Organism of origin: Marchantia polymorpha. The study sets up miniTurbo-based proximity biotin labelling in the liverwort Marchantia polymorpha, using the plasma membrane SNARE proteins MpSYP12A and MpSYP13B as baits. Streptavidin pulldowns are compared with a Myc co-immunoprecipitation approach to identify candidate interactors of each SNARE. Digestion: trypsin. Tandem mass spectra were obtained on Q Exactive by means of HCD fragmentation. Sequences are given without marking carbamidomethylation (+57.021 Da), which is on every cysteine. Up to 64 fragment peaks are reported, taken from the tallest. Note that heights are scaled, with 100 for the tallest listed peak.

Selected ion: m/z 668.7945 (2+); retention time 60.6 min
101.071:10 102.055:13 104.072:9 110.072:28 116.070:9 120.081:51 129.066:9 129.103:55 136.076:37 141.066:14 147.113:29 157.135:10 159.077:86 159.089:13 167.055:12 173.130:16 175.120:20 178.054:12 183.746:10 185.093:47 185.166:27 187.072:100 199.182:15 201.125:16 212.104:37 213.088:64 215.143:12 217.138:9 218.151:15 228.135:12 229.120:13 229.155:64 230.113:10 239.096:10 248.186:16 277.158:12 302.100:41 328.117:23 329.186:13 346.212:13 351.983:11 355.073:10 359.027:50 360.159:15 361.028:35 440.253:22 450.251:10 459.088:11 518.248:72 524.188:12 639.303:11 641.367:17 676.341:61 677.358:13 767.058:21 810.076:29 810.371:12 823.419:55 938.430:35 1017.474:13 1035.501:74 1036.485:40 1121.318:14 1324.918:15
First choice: DADPDFGSWQAK
Match confidence: 99%
Mods: none; Elemental formula: C59H81N15O21; Precursor mass error: +1.0 ppm; Backbone bonds with an ion: 8 of 11
Labelled peaks:
- 147.11: y1
- 218.15: y2
- 346.21: y3
- 676.34: y6
- 823.42: y7
- 938.43: y8
- 1035.50: y9
- 518.25: y9²⁺
- 187.07: b2
- 302.10: b3
- 129.10: y1-H2O
- 201.13: y2-NH3
- 329.19: y3-NH3
- 1017.47: y9-H2O
- 159.08: a2
- 185.09: int DP-CO
- 213.09: int DP
- 328.12: int DPD
- 360.16: int PDF
- 101.07: immonium Q
- 120.08: immonium F
- 159.09: immonium W